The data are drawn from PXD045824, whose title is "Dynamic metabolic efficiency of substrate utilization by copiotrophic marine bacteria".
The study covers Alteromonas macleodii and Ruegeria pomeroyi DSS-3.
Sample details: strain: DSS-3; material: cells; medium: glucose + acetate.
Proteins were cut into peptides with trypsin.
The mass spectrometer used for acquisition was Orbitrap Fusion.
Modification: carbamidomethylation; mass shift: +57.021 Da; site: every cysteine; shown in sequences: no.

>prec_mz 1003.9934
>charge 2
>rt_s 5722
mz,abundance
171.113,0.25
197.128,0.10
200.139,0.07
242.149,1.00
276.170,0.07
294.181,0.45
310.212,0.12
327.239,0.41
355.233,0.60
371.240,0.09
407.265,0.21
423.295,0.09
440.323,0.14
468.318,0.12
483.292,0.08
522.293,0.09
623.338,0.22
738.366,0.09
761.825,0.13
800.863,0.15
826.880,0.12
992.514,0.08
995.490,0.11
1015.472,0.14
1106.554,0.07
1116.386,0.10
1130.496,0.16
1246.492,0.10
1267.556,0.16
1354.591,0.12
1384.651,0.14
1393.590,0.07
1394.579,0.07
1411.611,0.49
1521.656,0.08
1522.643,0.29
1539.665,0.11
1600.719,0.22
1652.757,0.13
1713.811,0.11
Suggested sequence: IGALLQGSHDNYDTDLFK
Probability correct: 0.99
Precursor error: -1.1 ppm
Intensity explained: 88%
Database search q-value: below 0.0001
Source protein: Alanine--tRNA ligase (alaS, Q5LRU1)
Precursor neutral mass: 2005.972 Da
Residues the ladder does not order: I1-G2, F17-K18
Fragment matches: 171.113 b2 | 242.149 b3 | 276.170 y2-H2O | 294.181 y2 | 327.239 a4 | 355.233 b4 | 407.265 y3 | 440.323 a5 | 468.318 b5 | 522.293 y4 | 623.338 y5 | 738.366 y6 | 761.825 y13-NH3^2+ | 800.863 b15^2+ | 826.880 y14^2+ | 992.514 b10 | 1015.472 y8 | 1106.554 b11 | 1130.496 y9 | 1267.556 y10 | 1354.591 y11 | 1384.651 b13 | 1393.590 y12-H2O | 1394.579 y12-NH3 | 1411.611 y12 | 1521.656 y13-H2O | 1522.643 y13-NH3 | 1539.665 y13 | 1600.719 b15 | 1652.757 y14 | 1713.811 b16